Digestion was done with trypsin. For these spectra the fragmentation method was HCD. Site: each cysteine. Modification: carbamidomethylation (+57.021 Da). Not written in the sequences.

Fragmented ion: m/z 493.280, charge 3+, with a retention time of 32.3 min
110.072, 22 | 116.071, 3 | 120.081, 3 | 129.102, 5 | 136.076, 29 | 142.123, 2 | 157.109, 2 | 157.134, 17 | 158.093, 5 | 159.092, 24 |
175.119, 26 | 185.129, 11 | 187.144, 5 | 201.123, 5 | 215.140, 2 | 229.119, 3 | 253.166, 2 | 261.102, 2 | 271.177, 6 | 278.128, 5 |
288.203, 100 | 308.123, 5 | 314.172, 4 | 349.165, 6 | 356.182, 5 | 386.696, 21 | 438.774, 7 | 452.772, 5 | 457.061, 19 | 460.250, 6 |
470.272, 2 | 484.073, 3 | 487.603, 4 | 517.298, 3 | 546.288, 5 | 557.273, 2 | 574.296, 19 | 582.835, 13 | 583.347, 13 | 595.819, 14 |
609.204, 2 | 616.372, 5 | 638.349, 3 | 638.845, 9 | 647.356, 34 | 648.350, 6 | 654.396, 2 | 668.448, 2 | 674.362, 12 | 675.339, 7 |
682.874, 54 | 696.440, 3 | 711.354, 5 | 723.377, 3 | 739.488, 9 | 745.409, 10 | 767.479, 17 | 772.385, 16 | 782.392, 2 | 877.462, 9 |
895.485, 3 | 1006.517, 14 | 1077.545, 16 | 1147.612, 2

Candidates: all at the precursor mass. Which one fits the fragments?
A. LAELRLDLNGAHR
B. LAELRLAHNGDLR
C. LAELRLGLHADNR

B. Matched b and y ion counts: 10 for A, 16 for B and 10 for C.

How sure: secure, 99%
Peak labels:
imm. H: 110.072
y1-H2O: 157.109
a2: 157.134
y1-NH3: 158.093
y1: 175.119
b2: 185.129
internal DL-CO: 201.123
internal DL: 229.119
y2-NH3: 271.177
y2: 288.203
b3: 314.172
y6 2+: 356.182
b8 2+: 452.772
y4: 460.250
internal AELR: 470.272
prec-NH3 3+: 487.603
y5-NH3: 557.273
y5: 574.296
y10 2+: 582.835
b11 2+: 595.819
y11-H2O 2+: 638.349
y11-NH3 2+: 638.845
y11 2+: 647.356
a6: 668.448
y12-NH3 2+: 674.362
y12 2+: 682.874
b6: 696.440
y6: 711.354
a7: 739.488
b7: 767.479
y7: 782.392
y8-H2O: 877.462